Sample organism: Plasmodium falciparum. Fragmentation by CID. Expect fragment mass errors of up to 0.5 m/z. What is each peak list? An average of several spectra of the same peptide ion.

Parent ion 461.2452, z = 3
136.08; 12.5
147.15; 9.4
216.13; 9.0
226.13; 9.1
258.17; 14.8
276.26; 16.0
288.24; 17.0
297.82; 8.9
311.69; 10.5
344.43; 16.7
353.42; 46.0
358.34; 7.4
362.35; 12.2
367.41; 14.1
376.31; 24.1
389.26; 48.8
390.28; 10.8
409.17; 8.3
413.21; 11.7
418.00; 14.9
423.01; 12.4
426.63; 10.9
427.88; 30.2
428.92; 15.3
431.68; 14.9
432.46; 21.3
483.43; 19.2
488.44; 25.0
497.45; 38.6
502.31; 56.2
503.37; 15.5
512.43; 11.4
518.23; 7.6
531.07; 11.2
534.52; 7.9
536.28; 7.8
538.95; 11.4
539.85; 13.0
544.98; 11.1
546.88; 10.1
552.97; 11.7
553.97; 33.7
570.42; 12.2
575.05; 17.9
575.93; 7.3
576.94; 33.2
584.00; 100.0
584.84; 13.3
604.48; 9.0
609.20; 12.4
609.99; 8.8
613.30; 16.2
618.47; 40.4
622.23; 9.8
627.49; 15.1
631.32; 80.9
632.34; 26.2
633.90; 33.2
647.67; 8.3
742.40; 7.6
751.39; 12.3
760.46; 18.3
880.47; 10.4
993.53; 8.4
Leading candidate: SKKDYEELLEK [very strong, 99%]
Mods: none | Taxon: Plasmodium falciparum
Peak identities:
584.00 → y9 2+
631.32 → y5
502.31 → y4
389.26 → y3
618.47 → b10 2+
497.45 → b8 2+
553.97 → b9 2+
632.34 → y5 isotope
488.44 → b8-H2O 2+
376.31 → b6 2+
760.46 → y6
344.43 → b3
276.26 → y2
503.37 → y4 isotope
258.17 → y2-H2O
367.41 → b6-H2O 2+
136.08 → imm(Y)
751.39 → b6
544.98 → b9-H2O 2+
390.28 → y3 isotope
311.69 → b5 2+
880.47 → b7
622.23 → b5
147.15 → y1
216.13 → b2
993.53 → b8
742.40 → y6-H2O